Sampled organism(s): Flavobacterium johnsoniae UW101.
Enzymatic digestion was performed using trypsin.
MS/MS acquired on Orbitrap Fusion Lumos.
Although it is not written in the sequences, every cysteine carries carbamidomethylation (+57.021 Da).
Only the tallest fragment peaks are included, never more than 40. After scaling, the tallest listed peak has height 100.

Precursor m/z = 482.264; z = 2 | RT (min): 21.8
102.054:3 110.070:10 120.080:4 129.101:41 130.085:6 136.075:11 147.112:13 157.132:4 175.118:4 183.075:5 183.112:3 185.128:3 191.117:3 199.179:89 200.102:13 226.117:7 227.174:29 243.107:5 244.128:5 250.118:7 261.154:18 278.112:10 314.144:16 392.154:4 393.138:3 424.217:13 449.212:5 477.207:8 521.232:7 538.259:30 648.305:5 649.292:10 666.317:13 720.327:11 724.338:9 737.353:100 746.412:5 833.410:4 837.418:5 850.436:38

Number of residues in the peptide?
The peptide has 8 residues.

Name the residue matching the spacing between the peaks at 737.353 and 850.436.
Peak-to-peak difference 113.083; matches leucine or isoleucine (L/I), residue mass 113.084.

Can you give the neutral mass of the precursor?
In daltons, 962.513, from (m/z − 1.00728) × 2.

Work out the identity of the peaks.
* 147.11 = y1
* 261.15 = y2
* 424.22 = y3
* 538.26 = y4
* 666.32 = y5
* 737.35 = y6
* 850.44 = y7
* 227.17 = b2
* 129.10 = y1-H2O
* 130.09 = y1-NH3
* 244.13 = y2-NH3
* 521.23 = y4-NH3
* 649.29 = y5-NH3
* 720.33 = y6-NH3
* 833.41 = y7-NH3
* 199.18 = a2
* 157.13 = int(LA-CO)
* 185.13 = int(LA)
* 200.10 = int(AQ)
* 243.11 = int(QN)
* 250.12 = int(NY-CO)
* 278.11 = int(NY)
* 314.14 = int(AQN)
* 392.15 = int(NYN)
* 477.21 = int(AQNY)
* 136.08 = Y immonium

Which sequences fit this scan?
ILAQNYNK
ID confidence: high, 99%
Next best: -

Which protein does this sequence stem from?
Uncharacterized protein (Fjoh_4346, A5FBR8), residues 14 to 21.

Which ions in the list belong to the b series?
b2.